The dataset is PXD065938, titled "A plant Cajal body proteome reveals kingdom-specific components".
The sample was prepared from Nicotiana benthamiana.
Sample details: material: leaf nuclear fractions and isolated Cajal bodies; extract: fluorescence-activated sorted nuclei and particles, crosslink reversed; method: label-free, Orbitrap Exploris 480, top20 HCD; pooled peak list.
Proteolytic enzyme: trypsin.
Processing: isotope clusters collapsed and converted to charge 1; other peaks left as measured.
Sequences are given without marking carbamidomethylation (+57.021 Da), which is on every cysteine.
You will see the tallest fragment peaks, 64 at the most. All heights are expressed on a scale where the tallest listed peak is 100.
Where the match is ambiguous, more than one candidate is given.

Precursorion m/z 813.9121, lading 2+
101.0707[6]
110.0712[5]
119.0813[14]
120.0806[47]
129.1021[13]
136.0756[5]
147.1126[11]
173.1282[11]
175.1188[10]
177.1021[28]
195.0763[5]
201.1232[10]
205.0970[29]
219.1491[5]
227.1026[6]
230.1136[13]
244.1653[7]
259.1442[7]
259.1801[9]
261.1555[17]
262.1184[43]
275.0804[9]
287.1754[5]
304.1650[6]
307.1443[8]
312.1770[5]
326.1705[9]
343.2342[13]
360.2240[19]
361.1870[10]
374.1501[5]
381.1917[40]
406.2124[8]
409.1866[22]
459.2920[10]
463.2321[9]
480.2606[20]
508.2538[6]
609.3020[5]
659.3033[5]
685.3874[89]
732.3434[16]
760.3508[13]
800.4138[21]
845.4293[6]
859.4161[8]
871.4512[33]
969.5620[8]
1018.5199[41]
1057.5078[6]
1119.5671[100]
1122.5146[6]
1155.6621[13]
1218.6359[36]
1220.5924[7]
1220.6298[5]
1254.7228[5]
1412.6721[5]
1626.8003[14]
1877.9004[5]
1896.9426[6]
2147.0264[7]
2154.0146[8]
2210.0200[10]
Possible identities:
1. GFGFVTFADPEVVNK (very high, 99%)
Modified residues: none
Formula: C77H111N17O22
Calculated monoisotopic mass: 1625.8090 Da
Mass error: +0.4 ppm
Explained intensity: 68%
Bonds covered: 12 of 14
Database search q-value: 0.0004
Ions assigned:
101.0707[6] = n/a
110.0712[5] = n/a
119.0813[14] = n/a
120.0806[47] = imm F
129.1021[13] = y1-H2O
136.0756[5] = n/a
147.1126[11] = y1
173.1282[11] = internal VT-CO
175.1188[10] = n/a
177.1021[28] = a2
195.0763[5] = n/a
201.1232[10] = internal VT
205.0970[29] = b2
219.1491[5] = n/a
227.1026[6] = internal PE
230.1136[13] = n/a
244.1653[7] = n/a
259.1442[7] = n/a
259.1801[9] = n/a
261.1555[17] = y2
262.1184[43] = b3
275.0804[9] = n/a
287.1754[5] = n/a
304.1650[6] = internal GFV
307.1443[8] = n/a
312.1770[5] = n/a
326.1705[9] = internal PEV
343.2342[13] = n/a
360.2240[19] = y3
361.1870[10] = n/a
374.1501[5] = n/a
381.1917[40] = a4
406.2124[8] = n/a
409.1866[22] = b4
459.2920[10] = y4
463.2321[9] = n/a
480.2606[20] = a5
508.2538[6] = b5
609.3020[5] = b6
659.3033[5] = n/a
685.3874[89] = y6
732.3434[16] = n/a
760.3508[13] = n/a
800.4138[21] = y7
845.4293[6] = n/a
859.4161[8] = n/a
871.4512[33] = y8
969.5620[8] = n/a
1018.5199[41] = y9
1057.5078[6] = n/a
1119.5671[100] = y10
1122.5146[6] = n/a
1155.6621[13] = n/a
1218.6359[36] = y11
1220.5924[7] = n/a
1220.6298[5] = n/a
1254.7228[5] = n/a
1412.6721[5] = n/a
1626.8003[14] = n/a
1877.9004[5] = n/a
1896.9426[6] = n/a
2147.0264[7] = n/a
2154.0146[8] = n/a
2210.0200[10] = n/a